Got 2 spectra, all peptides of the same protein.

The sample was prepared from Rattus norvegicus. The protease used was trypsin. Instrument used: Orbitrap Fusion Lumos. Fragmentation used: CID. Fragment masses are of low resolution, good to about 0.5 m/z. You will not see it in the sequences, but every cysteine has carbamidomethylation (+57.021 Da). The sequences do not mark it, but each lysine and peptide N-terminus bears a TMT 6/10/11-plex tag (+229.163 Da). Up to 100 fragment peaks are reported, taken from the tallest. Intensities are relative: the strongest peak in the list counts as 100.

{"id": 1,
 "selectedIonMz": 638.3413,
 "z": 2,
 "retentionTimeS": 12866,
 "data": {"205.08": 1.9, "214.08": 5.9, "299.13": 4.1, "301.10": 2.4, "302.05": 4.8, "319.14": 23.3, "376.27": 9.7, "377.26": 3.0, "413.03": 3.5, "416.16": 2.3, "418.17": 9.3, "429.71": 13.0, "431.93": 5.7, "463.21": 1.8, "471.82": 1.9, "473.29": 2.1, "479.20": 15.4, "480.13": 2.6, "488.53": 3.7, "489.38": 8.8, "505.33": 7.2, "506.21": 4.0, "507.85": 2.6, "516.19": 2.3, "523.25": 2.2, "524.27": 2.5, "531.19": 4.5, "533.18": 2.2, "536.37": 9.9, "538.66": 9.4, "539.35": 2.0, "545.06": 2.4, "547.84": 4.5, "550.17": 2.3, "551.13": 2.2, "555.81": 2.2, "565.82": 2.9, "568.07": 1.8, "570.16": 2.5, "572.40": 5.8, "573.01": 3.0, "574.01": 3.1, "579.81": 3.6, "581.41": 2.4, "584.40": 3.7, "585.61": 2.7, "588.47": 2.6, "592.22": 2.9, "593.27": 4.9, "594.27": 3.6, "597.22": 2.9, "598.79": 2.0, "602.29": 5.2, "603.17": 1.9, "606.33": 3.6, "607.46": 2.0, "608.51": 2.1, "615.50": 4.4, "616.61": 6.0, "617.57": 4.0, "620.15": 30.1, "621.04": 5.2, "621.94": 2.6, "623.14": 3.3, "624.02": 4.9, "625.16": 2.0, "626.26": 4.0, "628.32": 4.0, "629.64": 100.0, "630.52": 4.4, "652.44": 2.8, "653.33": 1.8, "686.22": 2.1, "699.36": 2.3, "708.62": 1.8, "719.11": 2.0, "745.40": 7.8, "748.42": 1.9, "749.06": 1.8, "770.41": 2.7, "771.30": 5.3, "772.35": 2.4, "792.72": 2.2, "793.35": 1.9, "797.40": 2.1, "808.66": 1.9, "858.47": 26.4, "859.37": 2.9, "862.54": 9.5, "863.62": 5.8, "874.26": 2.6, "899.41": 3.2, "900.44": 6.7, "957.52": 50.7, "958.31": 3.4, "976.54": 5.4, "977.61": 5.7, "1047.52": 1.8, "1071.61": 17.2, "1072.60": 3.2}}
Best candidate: ATDDIIVNW, near certain, 99%
What each peak is: y1 = 205.08; y2 = 319.14; y3 = 418.17; a3 = 489.38; parent-H2O^2 = 629.64; b5 = 745.40; b6 = 858.47; b6 isotope = 859.37; b7 = 957.52; b8 = 1071.61; b8 isotope = 1072.60

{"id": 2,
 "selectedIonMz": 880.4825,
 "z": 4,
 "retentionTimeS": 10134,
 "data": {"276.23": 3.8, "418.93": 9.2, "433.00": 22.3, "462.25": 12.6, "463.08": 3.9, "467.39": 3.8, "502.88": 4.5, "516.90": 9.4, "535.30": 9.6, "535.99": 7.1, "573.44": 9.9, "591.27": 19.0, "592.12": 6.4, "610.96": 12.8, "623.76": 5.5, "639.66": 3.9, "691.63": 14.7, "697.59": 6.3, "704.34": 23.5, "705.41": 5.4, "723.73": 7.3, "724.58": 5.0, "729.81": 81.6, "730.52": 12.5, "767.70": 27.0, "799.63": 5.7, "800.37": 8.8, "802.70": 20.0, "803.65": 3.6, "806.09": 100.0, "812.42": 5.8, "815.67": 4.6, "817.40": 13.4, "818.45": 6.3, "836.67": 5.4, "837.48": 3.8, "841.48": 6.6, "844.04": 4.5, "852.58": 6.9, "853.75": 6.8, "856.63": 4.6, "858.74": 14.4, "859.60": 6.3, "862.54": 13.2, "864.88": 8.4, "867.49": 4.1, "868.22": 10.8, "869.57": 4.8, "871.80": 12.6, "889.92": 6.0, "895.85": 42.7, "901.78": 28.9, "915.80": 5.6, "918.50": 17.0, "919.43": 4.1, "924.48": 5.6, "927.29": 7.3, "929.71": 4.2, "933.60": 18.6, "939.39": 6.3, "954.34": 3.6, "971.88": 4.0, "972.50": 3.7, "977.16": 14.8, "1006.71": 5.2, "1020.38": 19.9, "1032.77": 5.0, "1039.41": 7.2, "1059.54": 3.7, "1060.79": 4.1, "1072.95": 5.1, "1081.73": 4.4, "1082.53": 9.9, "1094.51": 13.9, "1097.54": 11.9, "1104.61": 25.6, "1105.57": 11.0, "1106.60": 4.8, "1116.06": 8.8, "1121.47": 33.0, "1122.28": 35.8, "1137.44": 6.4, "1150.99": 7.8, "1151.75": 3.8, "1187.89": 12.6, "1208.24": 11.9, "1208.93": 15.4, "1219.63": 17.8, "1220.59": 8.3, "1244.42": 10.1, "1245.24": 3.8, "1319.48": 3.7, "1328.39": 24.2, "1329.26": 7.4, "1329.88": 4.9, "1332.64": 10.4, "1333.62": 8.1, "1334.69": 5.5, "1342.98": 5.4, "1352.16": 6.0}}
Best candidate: NKYPALTKPENQDIDWTLLEGETR, near certain, 99%
What each peak is: y2 = 276.23; b3^2 = 433.00; y4 = 462.25; y4 isotope = 463.08; b5^2 = 516.90; b6^2 = 573.44; y5 = 591.27; y5 isotope = 592.12; b12^3 = 691.63; y6 = 704.34; y6 isotope = 705.41; b13^3 = 729.81; b14^3 = 767.70; y7-NH3 = 800.37; b8^2 = 802.70; b15^3 = 806.09; y7 = 817.40; y7 isotope = 818.45; y8 = 918.50; y8 isotope = 919.43; a4 = 933.60; b19^3 = 977.16; b5 = 1032.77; b13^2 = 1094.51; y9 = 1104.61; y9 isotope = 1105.57; y18^2 = 1187.89; b15^2 = 1208.24; y10 = 1219.63; y10 isotope = 1220.59; y19^2 = 1244.42; y21^2 = 1328.39; y11 = 1332.64; y11 isotope = 1333.62

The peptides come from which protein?
Plastin-3 (Pls3, Q63598).

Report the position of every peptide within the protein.
NKYPALTKPENQDIDWTLLEGETR (375-398), ATDDIIVNW (519-527).

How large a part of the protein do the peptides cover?
Sequence coverage is 5% (33 of 630 residues).